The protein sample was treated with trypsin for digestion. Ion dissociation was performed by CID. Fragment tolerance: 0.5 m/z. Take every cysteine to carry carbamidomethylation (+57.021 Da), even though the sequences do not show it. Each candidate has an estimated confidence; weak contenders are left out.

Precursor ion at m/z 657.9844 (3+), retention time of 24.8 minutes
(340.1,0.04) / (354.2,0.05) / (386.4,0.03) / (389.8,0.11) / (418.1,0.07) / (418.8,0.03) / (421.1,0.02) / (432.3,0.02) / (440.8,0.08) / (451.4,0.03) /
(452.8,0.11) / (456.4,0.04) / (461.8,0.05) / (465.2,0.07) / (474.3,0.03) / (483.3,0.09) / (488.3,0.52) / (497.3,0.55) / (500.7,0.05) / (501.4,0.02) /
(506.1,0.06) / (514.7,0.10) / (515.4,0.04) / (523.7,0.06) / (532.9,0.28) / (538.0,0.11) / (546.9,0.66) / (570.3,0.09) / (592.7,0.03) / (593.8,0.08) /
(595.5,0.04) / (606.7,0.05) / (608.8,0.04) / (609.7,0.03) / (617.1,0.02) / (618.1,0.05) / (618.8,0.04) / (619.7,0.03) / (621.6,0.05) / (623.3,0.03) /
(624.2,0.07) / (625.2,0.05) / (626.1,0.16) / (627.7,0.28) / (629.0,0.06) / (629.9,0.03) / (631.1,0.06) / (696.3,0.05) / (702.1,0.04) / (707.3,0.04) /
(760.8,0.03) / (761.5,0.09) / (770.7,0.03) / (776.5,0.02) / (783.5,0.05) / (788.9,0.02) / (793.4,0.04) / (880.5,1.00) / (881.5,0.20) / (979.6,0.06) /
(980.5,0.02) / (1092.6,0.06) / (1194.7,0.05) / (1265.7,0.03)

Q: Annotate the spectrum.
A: y4+ 432.3 | y6+ +TY 696.3 | y7+ +S 783.5 | y8+ +P 880.5 | y8++ 440.8 | y9+ +V 979.6 | y12+ +GSA 1194.7 | y13+ +A 1265.7 | y14++ +H 702.1 | b4+ 570.3 | b5+ +H 707.3 | b6++ +A 389.8 | b9++ +GSA 497.3 | b10+ +V 1092.6 | b10++ 546.9 | b8-H2O++ 452.8 | b9-H2O++ 488.3 | b10-H2O++ or b15+++ 538.0 | y15-H2O++ or b6-NH3+ 761.5 | y8+ iso1 881.5 | y9+ iso1 980.5

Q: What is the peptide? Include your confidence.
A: {"M[Oxidation]REHHAGSAVPSTYAVSR": "high"}

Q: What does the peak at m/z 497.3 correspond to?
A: Peak m/z 497.3 -> b9++: the first 9 residues (MREHHAGSA), charge 2+.

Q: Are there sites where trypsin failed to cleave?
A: Yes, 1: after R2.

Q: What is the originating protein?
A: F-box only protein 41 (Fbxo41, Q6NS60, Mus musculus), residues 375 to 392.

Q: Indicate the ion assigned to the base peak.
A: m/z 880.5 is due to y8+, that is, the last 8 residues (PSTYAVSR), charge 1+.